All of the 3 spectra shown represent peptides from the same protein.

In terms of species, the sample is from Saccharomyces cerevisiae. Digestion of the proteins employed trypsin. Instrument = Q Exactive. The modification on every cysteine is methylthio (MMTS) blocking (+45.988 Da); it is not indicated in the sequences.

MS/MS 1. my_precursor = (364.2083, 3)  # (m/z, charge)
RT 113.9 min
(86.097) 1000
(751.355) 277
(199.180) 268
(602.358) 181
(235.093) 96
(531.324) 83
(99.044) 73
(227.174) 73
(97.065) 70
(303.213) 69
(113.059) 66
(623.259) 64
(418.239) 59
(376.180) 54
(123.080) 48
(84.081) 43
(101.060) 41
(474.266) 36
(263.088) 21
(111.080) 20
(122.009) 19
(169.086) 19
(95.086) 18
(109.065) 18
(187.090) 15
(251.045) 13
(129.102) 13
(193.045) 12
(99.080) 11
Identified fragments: y2 +RK at 303.21, y3 +D at 418.24, y4 +L at 531.32, y5 +A at 602.36, y6 +C at 751.36, y6++ at 376.18, b2 +LL at 227.17, y1-H2O at 129.10, a2 at 199.18, int(LC-CO) at 235.09, int(LC) at 263.09, imm(K-NH3) at 84.08, imm(L/I) at 86.10
Peptide call: LLLCALDRK
Match confidence: 99%

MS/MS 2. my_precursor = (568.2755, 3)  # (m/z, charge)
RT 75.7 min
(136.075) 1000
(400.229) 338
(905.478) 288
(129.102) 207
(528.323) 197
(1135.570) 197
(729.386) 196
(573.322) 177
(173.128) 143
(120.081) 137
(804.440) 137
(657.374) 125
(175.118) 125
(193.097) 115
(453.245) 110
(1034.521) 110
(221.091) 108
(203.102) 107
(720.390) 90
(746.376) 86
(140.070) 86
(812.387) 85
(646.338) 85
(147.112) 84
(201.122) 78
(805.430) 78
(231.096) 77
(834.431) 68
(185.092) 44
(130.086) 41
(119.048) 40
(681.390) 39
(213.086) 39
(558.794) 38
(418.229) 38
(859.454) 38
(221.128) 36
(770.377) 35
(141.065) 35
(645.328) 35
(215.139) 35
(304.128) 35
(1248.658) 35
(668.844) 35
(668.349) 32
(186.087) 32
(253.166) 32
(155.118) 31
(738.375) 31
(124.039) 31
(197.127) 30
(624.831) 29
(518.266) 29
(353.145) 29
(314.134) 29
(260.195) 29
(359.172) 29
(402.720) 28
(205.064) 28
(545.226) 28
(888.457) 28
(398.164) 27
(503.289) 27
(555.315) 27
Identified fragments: y1 +R at 175.12, y3 +PQ at 400.23, y4 +K at 528.32, y5 +E at 657.37, y6 +F at 804.44, y6++ at 402.72, y7 +T at 905.48, y7++ at 453.25, y8 +E at 1034.52, y9 +T at 1135.57, y10 +I at 1248.66, y10++ at 624.83, y11++ +S at 668.35, y13++ +GM[Oxidation] at 770.38, b2 +YG at 221.09, y7-NH3 at 888.46, y13-CH4SO++ at 738.38, b3-CH4SO at 304.13, a2 at 193.10, int(SI-CO) at 173.13, int(IT-H2O) at 197.13, int(SI) at 201.12, int(TE-CO) at 203.10, int(GM[Oxidation]) at 205.06, int(TE-H2O) at 213.09, int(IT) at 215.14, int(TE) at 231.10, imm(F) at 120.08, imm(Y) at 136.08
Peptide call: YGM[Oxidation]SITETFEKPQR
Match confidence: 99%

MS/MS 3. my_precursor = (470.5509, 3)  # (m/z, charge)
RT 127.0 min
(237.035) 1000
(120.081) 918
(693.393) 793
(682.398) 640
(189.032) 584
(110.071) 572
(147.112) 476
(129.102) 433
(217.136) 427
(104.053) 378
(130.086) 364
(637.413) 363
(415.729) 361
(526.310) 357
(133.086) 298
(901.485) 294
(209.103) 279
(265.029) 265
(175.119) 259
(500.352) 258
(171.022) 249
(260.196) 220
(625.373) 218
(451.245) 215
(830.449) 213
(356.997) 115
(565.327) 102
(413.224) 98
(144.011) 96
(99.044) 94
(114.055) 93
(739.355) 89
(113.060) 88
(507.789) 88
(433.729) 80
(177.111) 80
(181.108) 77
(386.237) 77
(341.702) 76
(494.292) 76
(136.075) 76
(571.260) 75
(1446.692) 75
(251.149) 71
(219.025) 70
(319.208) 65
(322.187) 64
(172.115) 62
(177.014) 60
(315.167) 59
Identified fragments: y1 +K at 147.11, y2 +L at 260.20, y4 +SF at 494.29, y5 +A at 565.33, y7 +GA at 693.39, y8 +H at 830.45, y8++ at 415.73, y9 +A at 901.49, y9++ at 451.25, y10++ +I at 507.79, b2 +DC at 265.03, y1-H2O at 129.10, y1-NH3 at 130.09, a2 at 237.04, int(AH-CO) at 181.11, int(AH) at 209.10, int(IAH) at 322.19, imm(M) at 104.05, imm(H) at 110.07, imm(F) at 120.08
Peptide call: DCMIAHGAASFLK
Match confidence: 99%

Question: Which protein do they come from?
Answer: DNA-directed RNA polymerase II subunit RPB2 (RPB2, P08518).

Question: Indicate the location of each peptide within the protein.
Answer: LLLCALDRK (385-393), YGMSITETFEKPQR (866-879), DCMIAHGAASFLK (1136-1148).

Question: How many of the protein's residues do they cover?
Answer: covered=36; length=1224 residues; coverage=3%